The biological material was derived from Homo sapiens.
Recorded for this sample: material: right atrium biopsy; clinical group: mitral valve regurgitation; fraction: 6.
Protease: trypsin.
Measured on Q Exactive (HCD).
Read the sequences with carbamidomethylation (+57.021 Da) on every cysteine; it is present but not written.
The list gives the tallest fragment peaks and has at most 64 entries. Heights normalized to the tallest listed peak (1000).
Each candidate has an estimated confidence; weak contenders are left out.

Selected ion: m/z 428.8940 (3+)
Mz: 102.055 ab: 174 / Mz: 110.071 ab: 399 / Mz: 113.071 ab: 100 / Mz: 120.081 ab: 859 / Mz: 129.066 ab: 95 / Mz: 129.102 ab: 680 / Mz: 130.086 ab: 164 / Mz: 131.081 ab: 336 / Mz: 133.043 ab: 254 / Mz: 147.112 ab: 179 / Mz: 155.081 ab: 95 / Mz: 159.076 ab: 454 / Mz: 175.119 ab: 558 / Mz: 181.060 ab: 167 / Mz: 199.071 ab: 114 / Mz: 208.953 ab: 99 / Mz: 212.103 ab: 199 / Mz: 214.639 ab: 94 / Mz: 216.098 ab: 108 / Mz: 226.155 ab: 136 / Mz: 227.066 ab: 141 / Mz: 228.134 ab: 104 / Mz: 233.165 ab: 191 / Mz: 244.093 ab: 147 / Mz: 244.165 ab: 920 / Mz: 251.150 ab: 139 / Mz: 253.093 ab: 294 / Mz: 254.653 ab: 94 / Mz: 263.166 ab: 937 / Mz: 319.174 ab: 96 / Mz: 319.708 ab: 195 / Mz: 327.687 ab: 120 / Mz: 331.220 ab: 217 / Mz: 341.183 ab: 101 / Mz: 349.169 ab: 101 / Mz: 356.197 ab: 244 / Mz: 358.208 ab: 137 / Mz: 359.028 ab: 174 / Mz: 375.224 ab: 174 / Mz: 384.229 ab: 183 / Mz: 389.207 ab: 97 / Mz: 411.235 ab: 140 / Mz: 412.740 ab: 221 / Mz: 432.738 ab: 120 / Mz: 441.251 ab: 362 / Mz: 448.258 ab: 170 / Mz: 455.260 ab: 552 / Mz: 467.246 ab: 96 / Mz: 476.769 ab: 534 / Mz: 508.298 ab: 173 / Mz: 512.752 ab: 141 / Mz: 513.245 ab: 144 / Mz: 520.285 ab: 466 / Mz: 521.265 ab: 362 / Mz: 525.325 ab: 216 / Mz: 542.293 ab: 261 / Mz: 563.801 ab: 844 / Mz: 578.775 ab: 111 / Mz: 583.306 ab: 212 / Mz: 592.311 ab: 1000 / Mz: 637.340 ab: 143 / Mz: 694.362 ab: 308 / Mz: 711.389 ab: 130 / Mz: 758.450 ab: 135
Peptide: TGSSGALGPPERR 0.99
Modifications: none | Molecular formula: C52H89N19O19 | Calculated monoisotopic mass: 1283.6582 Da | Bonds covered: 10 of 12 | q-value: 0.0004 | From protein: Protein phosphatase 1 regulatory subunit 12C (PPP1R12C, Q9BZL4) | Neutral mass: 1283.660 Da | Residues the ladder does not order: P9-E11
Fragment matches: y1 +R 175.119, y2 +R 331.220, y5 2+ +PPE 327.687, y6 +G 711.389, y6 2+ 356.197, y7 2+ +L 412.740, y8 2+ +A 448.258, y9 2+ +G 476.769, y10 2+ +S 520.285, y11 2+ +S 563.801, y12 2+ +G 592.311, b2 +TG 159.076, y5-NH3 637.340, y5-NH3 2+ 319.174, y6-NH3 694.362, y12-H2O 2+ 583.306, a2 131.081, SGA internal 216.098, immonium E 102.055